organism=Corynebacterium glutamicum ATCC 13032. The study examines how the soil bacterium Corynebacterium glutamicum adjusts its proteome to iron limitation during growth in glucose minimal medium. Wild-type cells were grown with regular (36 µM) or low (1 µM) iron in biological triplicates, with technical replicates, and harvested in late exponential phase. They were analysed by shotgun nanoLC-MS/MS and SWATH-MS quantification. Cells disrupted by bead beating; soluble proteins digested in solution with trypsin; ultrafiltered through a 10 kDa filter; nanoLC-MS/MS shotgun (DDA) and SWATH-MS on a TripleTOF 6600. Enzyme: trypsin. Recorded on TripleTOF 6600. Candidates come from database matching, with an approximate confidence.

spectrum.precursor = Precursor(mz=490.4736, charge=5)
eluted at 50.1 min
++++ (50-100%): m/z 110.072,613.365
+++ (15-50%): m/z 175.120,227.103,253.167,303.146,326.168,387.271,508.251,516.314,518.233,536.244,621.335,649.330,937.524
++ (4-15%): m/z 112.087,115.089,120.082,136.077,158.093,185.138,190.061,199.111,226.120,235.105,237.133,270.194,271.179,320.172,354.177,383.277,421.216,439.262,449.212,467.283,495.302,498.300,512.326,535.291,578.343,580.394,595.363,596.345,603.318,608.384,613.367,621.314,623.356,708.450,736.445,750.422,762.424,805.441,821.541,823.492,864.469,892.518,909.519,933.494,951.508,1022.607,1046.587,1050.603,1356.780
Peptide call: YRESIILRPQQISNHPEVIR
ID confidence: very strong
Modified residues: none | Elemental formula: C108H178N34O31 | Calculated monoisotopic mass: 2447.3397 Da | Precursor error: -3.3 ppm | Matched intensity: 62% | Source protein: Acetyl-CoA hydrolase (Cgl2569, Q8NMK4) | Location: 343-362 | Organism: Corynebacterium glutamicum
Fragment assignments: 110.07 imm. H; 536.24 b4; 621.34 a5; 508.25 a4; 303.15 b2-NH3; 649.33 b5; 227.10 internal PE; 326.17 internal PEV; 175.12 y1; 516.31 y4; 387.27 y3; 518.23 b4-H2O; 136.08 imm. Y; 320.17 b2; 449.21 b3; 226.12 internal PQ; 596.35 y5-NH3; 951.51 y8; 354.18 internal PQQ; 271.18 y2-NH3; 595.36 y5-H2O; 750.42 y6; 421.22 a3; 112.09 imm. R-NH3; 383.28 internal ILR; 495.30 internal LRPQ; 1046.59 y9-H2O; 270.19 y2-H2O; 498.30 y4-H2O; 933.49 y8-H2O; 158.09 y1-NH3; 613.37 y5; 864.47 y7; 762.42 b6